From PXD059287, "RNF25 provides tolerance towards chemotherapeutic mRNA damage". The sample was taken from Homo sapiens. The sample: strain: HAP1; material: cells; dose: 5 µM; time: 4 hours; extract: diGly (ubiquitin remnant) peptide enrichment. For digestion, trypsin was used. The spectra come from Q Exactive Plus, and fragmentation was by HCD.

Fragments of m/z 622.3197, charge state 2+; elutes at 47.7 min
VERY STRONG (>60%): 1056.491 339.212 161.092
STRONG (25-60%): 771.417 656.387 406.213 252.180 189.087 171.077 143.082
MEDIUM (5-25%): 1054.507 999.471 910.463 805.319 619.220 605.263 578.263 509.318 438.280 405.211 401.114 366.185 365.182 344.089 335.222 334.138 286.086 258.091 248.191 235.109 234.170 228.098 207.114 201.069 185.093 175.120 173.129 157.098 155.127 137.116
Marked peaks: none made
Proposed sequence: unassigned
Precursor neutral mass: 1242.625 Da